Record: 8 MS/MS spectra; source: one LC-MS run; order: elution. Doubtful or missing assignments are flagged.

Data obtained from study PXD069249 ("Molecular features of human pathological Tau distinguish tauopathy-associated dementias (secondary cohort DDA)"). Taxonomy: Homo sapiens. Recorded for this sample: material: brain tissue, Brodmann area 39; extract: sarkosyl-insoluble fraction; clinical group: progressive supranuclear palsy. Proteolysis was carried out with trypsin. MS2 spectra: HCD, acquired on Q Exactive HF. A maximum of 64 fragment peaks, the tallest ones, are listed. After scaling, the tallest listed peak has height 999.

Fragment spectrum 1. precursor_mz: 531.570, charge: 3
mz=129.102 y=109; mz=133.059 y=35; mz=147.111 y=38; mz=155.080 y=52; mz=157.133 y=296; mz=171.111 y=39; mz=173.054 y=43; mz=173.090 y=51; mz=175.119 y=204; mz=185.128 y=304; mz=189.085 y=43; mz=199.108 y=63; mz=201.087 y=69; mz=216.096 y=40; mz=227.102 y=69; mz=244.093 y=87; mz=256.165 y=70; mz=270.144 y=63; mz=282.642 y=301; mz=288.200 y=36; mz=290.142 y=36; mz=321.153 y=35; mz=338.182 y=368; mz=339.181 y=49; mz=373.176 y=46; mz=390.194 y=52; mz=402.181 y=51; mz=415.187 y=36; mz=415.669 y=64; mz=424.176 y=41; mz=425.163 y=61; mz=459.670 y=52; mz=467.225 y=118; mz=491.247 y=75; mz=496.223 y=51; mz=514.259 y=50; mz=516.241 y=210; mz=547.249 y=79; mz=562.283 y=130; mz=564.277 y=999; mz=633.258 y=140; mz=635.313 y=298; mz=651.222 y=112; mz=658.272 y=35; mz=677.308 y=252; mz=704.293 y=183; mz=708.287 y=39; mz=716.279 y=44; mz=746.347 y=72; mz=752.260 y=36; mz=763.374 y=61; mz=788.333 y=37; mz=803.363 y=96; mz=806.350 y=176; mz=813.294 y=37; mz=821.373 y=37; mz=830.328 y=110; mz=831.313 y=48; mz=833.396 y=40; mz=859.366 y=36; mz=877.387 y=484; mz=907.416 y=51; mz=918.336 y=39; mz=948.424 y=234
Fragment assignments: y1 at 175.119; y2 at 338.182; y3 at 467.225; y4 at 564.277; y4²⁺ at 282.642; y5 at 635.313; y6 at 763.374; b6 at 658.272; b8 at 830.328; b8²⁺ at 415.669; y2-NH3 at 321.153; y4-NH3 at 547.249; y6-NH3 at 746.347; b8-NH3 at 813.294
Proposed sequence: NGKDQDGDQAPEYR (high)
PTMs: none
Chemical formula: C64H97N21O27
Taxon: Homo sapiens
Observed mass: 1591.688 Da
Order taken from the database: N1-D6, G7-D8
Apparently also in the isolation window: LAAEDATNEK (2+, m/z 531.26): y1 at 147.111; b2 at 185.128; b3 at 256.165; y4 at 491.247; y5 at 562.283; y6 at 677.308; y7 at 806.350; y8 at 877.387; y9 at 948.424

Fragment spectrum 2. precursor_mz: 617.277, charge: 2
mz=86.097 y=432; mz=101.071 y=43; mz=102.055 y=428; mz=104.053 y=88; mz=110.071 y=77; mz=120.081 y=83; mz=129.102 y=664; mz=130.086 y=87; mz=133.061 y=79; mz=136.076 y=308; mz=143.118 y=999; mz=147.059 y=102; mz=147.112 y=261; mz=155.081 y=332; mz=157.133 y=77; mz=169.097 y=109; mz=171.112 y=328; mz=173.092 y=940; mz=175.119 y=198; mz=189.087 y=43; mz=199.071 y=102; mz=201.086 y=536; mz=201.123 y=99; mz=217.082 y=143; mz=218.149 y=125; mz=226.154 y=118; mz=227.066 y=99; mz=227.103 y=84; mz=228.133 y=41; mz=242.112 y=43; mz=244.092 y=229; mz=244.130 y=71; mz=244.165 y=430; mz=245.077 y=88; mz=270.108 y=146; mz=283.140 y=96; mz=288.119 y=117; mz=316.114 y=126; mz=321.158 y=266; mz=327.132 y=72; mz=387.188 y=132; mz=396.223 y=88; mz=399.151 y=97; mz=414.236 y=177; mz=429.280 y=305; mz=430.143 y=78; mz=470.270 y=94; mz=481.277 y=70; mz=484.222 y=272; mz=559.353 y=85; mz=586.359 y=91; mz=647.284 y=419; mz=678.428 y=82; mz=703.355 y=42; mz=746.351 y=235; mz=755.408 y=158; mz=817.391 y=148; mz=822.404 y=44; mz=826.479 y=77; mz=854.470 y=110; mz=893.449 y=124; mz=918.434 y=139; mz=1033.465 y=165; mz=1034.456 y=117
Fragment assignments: y1 at 147.112; y2 at 218.149; y3 at 321.158; y4 at 484.222; y5 at 647.284; y6 at 746.351; y7 at 817.391; y8 at 918.434; y9 at 1033.465; b2 at 201.086; b3 at 316.114; y1-H2O at 129.102; y1-NH3 at 130.086; y2-NH3 at 201.123; b4-H2O at 399.151; a2 at 173.092; a3 at 288.119; int. DTAV at 387.188; int. YYC at 430.143; immonium E at 102.055; immonium Y at 136.076
Proposed sequence: AEDTAVYYCAK (high)
PTMs: none
Chemical formula: C54H80N12O19S
Observed mass: 1232.539 Da
Order taken from the database: A1-E2

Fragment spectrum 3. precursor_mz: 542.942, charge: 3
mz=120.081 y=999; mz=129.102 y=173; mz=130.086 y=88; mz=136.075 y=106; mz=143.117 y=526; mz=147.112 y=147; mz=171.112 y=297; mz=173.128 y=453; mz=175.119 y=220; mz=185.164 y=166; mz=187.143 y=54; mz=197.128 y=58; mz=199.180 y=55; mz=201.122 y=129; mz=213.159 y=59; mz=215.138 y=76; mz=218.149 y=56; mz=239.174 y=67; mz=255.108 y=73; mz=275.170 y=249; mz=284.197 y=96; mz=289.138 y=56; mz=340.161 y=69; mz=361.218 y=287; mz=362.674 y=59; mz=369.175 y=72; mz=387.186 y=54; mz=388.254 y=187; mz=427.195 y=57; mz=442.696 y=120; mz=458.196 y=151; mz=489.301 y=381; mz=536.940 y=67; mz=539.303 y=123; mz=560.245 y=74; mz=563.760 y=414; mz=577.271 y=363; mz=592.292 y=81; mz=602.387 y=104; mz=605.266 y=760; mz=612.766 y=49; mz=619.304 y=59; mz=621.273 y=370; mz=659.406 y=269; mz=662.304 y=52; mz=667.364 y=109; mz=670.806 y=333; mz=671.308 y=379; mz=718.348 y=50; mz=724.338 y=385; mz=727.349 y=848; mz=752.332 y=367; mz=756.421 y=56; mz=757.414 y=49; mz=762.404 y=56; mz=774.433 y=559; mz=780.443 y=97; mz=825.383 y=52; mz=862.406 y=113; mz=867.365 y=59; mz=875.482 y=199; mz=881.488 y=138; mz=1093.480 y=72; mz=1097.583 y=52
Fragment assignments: y1 at 175.119; y4 at 539.303; y5 at 667.364; y6 at 780.443; y7 at 881.488; y9 at 1097.583; b2 at 201.122; b13-NH3²⁺ at 718.348; a2 at 173.128; prec-H2O³⁺ at 536.940
Proposed sequence: SIEEACLTLQHLNR (fairly high)
PTMs: none
Chemical formula: C68H115N21O23S
Taxon: Homo sapiens
Observed mass: 1625.804 Da
Order taken from the database: S1-I2, E3-A5, C6-L7, H11-N13

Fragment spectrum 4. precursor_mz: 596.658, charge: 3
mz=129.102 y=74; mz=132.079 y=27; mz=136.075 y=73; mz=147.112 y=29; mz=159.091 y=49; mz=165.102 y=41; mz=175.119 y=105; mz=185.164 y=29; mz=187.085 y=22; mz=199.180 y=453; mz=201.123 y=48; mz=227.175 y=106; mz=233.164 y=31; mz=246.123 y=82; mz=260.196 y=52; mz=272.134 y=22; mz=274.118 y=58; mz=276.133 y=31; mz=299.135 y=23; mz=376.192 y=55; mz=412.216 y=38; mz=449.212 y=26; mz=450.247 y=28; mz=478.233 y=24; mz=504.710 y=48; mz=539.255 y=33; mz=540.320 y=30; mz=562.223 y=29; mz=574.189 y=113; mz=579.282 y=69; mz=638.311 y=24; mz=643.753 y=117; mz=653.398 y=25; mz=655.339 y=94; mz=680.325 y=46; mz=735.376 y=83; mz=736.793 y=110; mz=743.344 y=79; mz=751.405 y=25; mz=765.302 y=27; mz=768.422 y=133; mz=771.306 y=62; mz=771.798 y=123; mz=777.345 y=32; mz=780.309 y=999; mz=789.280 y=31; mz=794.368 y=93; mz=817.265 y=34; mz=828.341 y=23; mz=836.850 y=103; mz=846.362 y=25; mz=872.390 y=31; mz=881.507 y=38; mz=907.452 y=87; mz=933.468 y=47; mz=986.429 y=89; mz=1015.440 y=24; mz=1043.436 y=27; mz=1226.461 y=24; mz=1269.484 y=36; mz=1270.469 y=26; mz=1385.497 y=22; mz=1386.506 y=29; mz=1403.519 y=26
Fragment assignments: y1 at 147.112; y2 at 260.196; y4 at 478.233; y5 at 579.282; y6 at 680.325; y7 at 794.368; y8 at 907.452; b6 at 655.339; b7 at 768.422; b8 at 881.507; y1-H2O at 129.102; y7-NH3 at 777.345; b6-NH3 at 638.311; a2 at 201.123
Proposed sequence: DLKPSNLLLNTTCDLK (medium); or DLKPSNLLINTTCDLK (very low)
I/L variants: identical fragment masses.
Observed mass: 1786.952 Da

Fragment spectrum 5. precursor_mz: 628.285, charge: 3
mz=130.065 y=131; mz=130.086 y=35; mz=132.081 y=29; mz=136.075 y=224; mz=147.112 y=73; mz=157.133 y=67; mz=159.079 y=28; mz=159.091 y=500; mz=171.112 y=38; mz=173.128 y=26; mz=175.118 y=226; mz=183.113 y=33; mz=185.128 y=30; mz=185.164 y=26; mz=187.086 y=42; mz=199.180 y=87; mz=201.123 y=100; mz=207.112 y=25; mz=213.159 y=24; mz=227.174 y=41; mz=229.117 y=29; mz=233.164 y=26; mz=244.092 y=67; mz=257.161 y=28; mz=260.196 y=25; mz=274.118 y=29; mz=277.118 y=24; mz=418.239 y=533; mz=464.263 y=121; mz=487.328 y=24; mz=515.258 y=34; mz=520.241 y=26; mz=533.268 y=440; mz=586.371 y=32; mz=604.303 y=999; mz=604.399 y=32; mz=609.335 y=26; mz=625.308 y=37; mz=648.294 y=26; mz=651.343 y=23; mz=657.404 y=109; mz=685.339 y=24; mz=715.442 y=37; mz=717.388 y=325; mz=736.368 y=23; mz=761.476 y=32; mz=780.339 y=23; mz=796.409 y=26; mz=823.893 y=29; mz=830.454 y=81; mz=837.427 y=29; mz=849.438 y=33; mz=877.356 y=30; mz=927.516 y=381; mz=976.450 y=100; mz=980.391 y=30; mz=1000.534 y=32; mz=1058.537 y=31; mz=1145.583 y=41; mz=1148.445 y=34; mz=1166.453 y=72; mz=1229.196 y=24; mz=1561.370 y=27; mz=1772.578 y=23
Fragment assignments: y1 at 175.118; y4 at 418.239; y5 at 533.268; y6 at 604.303; y7 at 717.388; b5 at 520.241; b6 at 648.294; b11 at 1166.453; y2-NH3 at 257.161; y5-H2O at 515.258; b3-H2O at 274.118; b11-H2O at 1148.445; a2 at 207.112; int. LA-CO at 157.133; int. GL at 171.112; int. LA at 185.128; int. LD-CO at 201.123; int. LD at 229.117; int. DQ at 244.092; immonium W at 159.091
Proposed sequence: FSGLDQCDGGWLADGSVR (fairly high)
PTMs: none
Chemical formula: C80H119N23O28S
Taxon: Homo sapiens
Observed mass: 1881.833 Da
Order taken from the database: F1-D5, C7-W11, G15-V17

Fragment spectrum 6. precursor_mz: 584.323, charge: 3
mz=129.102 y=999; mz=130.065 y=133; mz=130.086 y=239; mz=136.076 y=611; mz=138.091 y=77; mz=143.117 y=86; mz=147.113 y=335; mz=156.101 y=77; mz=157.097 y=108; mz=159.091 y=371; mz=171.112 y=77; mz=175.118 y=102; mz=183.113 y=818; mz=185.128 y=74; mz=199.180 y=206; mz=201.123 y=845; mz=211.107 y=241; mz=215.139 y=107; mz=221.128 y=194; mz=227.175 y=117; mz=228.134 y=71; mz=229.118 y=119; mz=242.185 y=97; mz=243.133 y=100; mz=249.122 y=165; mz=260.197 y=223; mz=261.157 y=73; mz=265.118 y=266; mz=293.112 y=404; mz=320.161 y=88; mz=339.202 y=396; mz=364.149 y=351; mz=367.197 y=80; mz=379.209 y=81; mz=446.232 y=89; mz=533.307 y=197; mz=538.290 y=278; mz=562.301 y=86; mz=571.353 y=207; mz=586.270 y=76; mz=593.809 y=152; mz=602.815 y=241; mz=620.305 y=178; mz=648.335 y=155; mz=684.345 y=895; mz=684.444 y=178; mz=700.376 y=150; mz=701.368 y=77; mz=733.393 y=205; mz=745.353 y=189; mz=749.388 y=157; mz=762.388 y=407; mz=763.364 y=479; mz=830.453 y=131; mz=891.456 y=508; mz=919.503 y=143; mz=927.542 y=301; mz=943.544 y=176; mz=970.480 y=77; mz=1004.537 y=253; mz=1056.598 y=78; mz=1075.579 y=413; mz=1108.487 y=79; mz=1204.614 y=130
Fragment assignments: y1 at 147.113; y6 at 620.305; y7 at 733.393; y7²⁺ at 367.197; b2 at 171.112; b4 at 379.209; b8 at 749.388; b10 at 919.503; y1-H2O at 129.102; y1-NH3 at 130.086; a2 at 143.117
Proposed sequence: VAHALAEGLGVIACIGEK (fairly high)
PTMs: none
Chemical formula: C77H131N21O23S
Taxon: Homo sapiens
Observed mass: 1749.947 Da
Order taken from the database: V1-A2, H3-A4, L5-G8, L9-G10, A13-E17
Apparently also in the isolation window: EVGVYEALKDDSWLK (3+, m/z 584.63): b2 at 229.118; y2 at 260.197; y4 at 533.307; y5 at 648.335; y6 at 763.364; y7 at 891.456; y8 at 1004.537; y9 at 1075.579; y10 at 1204.614

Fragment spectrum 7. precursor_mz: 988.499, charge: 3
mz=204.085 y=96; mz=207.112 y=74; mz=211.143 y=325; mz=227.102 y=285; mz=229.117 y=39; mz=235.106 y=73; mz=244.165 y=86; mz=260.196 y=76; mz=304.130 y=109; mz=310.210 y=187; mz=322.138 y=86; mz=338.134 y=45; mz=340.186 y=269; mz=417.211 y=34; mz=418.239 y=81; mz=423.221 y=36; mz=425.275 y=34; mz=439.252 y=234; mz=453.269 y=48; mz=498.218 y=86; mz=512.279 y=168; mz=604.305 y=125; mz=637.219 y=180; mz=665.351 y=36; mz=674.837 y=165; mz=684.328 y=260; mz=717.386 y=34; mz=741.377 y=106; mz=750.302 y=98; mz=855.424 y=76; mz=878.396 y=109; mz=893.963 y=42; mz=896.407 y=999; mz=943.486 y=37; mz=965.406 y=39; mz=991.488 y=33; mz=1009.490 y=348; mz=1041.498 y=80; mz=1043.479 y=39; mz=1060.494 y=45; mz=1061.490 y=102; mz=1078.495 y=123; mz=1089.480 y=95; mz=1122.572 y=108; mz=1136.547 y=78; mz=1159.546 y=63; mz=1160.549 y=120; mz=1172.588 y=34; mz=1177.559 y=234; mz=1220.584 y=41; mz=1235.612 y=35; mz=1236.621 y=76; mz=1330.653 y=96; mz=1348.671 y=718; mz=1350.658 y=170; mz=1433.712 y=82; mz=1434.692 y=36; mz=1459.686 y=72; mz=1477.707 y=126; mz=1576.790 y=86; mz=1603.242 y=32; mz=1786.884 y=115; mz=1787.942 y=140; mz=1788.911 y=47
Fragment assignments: y2 at 260.196; y4 at 512.279; y6 at 684.328; y8 at 896.407; y9 at 1009.490; y10 at 1122.572; y12 at 1348.671; y12²⁺ at 674.837; y13 at 1477.707; y14 at 1576.790; y16²⁺ at 893.963; y17²⁺ at 943.486; b2 at 235.106; b3 at 322.138; b9 at 965.406; b10 at 1078.495; b11 at 1177.559; y8-H2O at 878.396; y9-H2O at 991.488; y12-H2O at 1330.653; y13-H2O at 1459.686; b3-H2O at 304.130; b4-H2O at 417.211; b10-H2O at 1060.494; b11-H2O at 1159.546; b11-NH3 at 1160.549; a2 at 207.112; int. PI at 211.143; int. EP at 227.102; int. VE at 229.117; int. IVP at 310.210; int. PEI at 340.186; int. PIVE at 439.252; int. PEIL at 453.269; int. PDGDHD at 637.219; int. PIVEPE at 665.351
Proposed sequence: YASICQQNGIVPIVEPEILPDGDHDLK (high)
PTMs: none
Chemical formula: C131H207N33O43S
Observed mass: 2962.475 Da
Order taken from the database: Y1-A2, I4-G9, P12-I13, P16-E17, P20-D21, G22-D23, H24-D25, L26-K27

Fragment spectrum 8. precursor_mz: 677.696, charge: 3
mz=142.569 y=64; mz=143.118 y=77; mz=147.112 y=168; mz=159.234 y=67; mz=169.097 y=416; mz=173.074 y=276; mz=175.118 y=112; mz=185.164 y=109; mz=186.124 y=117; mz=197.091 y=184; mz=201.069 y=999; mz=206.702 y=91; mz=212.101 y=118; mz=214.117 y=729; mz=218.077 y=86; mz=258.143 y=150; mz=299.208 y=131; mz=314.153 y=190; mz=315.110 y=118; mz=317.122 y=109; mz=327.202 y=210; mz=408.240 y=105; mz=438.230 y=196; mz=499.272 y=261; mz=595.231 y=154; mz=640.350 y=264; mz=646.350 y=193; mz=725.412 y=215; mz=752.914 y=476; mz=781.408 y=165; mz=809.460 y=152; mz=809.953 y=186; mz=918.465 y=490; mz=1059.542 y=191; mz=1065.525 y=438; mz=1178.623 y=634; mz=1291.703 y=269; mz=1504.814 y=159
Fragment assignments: y1 at 147.112; y3 at 438.230; y6 at 781.408; y7 at 918.465; y8 at 1065.525; y9 at 1178.623; y10 at 1291.703; y10²⁺ at 646.350; y13 at 1504.814; y13²⁺ at 752.914; y14²⁺ at 809.460; b2 at 214.117; y2-NH3 at 258.143; b2-NH3 at 197.091; a2 at 186.124; int. PC-CO at 173.074; int. PC at 201.069; int. NP at 212.101; int. PCI at 314.153; int. NPC at 315.110; int. IGGV at 327.202
Proposed sequence: VNPCIGGVILFHETLYQK (high)
PTMs: none
Chemical formula: C94H147N23O25S
Taxon: Homo sapiens
Observed mass: 2030.066 Da
Order taken from the database: V1-N2, P3-C4, G6-V8, E13-L15, Y16-Q17